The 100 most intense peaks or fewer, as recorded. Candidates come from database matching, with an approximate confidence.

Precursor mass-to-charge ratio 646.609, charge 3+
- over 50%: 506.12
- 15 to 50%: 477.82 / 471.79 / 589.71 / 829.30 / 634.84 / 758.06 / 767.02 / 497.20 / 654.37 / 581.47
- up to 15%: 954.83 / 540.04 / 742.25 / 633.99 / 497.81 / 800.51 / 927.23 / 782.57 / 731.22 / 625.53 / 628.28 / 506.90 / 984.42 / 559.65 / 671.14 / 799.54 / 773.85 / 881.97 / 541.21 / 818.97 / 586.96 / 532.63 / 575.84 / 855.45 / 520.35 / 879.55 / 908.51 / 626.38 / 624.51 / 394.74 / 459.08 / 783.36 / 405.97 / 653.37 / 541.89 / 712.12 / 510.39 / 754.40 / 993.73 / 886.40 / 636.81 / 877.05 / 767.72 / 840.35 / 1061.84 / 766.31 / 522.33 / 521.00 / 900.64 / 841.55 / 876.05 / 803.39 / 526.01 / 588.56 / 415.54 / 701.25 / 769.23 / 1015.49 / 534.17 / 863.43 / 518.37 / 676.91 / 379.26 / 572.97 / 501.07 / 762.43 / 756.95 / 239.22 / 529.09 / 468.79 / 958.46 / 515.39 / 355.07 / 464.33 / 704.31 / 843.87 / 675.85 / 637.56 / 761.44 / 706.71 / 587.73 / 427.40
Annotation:
| m/z | ion |
|---|---|
| 800.51 | y10 |
| 477.82 | y12++ +PG |
| 506.12 | y13++ +G |
| 767.02 | y20++ |
| 239.22 | b2 +S(ph)A |
| 405.97 | b3 +S(ph) |
| 671.14 | b6 +PPA |
| 742.25 | b7 +A |
| 927.23 | b10 +GGA |
| 984.42 | b11 +G |
| 782.57 | y10-H2O |
| 625.53 | y17-H2O++ |
| 701.25 | b8-H3PO4 |
| 829.30 | b10-H3PO4 |
| 818.97 | b21-H3PO4++ |
Interpretation: S(ph)AS(ph)PPAAGGAGPGPGSAAAAAGK - very strong
Modified residues: phosphorylation on S1 and phosphorylation on S3
Intensity explained: 34%
Bond coverage: 7 of 22
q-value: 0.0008
Order not shown by the fragments: S1-A2, P4-A6, G8-A10, P12-G13, P14-K23

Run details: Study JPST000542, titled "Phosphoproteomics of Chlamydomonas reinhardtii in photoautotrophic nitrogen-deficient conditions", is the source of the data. Sample conditions: organism: Chlamydomonas reinhardtii; material: cells; genotype: tar1-1 mutant; medium: photoautotrophic, nitrogen-deficient, air with 5% CO2. Proteolysis was carried out with trypsin. Instrument used: LTQ Orbitrap. Fragment m/z values are accurate only to about 0.5.